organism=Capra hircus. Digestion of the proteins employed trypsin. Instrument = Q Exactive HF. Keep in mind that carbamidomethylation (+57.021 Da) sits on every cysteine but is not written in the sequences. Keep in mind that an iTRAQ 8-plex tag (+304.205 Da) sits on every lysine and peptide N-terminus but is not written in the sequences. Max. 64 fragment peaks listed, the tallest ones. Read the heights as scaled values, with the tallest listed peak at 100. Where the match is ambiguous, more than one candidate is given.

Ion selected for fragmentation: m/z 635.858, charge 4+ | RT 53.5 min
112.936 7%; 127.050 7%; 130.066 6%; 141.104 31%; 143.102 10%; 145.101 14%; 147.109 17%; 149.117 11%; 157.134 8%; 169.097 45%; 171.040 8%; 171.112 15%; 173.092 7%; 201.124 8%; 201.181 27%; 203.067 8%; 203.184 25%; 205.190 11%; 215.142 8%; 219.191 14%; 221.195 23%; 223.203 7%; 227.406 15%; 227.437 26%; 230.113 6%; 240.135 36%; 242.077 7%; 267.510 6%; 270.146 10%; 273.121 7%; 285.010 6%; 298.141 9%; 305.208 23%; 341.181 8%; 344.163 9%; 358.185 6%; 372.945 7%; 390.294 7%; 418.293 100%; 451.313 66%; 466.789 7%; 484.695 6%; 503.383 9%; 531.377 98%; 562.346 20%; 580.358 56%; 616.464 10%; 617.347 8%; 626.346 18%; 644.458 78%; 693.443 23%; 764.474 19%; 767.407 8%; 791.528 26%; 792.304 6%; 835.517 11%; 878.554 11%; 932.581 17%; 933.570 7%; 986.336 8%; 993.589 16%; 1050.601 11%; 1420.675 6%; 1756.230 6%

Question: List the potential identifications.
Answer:
  LLLFSDGNSQGATPAAIEK [0.99]

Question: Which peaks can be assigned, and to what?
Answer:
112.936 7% ?; 127.050 7% ?; 130.066 6% ?; 141.104 31% ?; 143.102 10% ?; 145.101 14% ?; 147.109 17% ?; 149.117 11% ?; 157.134 8% ?; 169.097 45% int(PA); 171.040 8% ?; 171.112 15% ?; 173.092 7% int(AT); 201.124 8% ?; 201.181 27% ?; 203.067 8% ?; 203.184 25% ?; 205.190 11% ?; 215.142 8% ?; 219.191 14% ?; 221.195 23% ?; 223.203 7% ?; 227.406 15% ?; 227.437 26% ?; 230.113 6% int(GAT); 240.135 36% int(PAA); 242.077 7% ?; 267.510 6% ?; 270.146 10% ?; 273.121 7% ?; 285.010 6% ?; 298.141 9% ?; 305.208 23% cleaved tag; 341.181 8% int(ATPA); 344.163 9% ?; 358.185 6% ?; 372.945 7% ?; 390.294 7% a1; 418.293 100% b1; 451.313 66% y1; 466.789 7% y6^2+; 484.695 6% ?; 503.383 9% a2; 531.377 98% b2; 562.346 20% y2-H2O; 580.358 56% y2; 616.464 10% a3; 617.347 8% ?; 626.346 18% ?; 644.458 78% b3; 693.443 23% y3; 764.474 19% y4; 767.407 8% ?; 791.528 26% b4; 792.304 6% ?; 835.517 11% y5; 878.554 11% b5; 932.581 17% y6; 933.570 7% ?; 986.336 8% ?; 993.589 16% b6; 1050.601 11% b7; 1420.675 6% ?; 1756.230 6% ?

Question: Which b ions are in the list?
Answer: b1, b2, b3, b4, b5, b6 and b7.

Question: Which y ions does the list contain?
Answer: y1, y2, y3, y4, y5 and y6.

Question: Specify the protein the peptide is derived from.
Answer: Collagen alpha-1(VI) chain (A0A452DR93), residues 851 to 869 (other genes whose proteins hold it: 2).

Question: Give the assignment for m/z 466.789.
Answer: That's y6^2+ at m/z 466.789, in other words the last 6 residues (PAAIEK), charge 2+.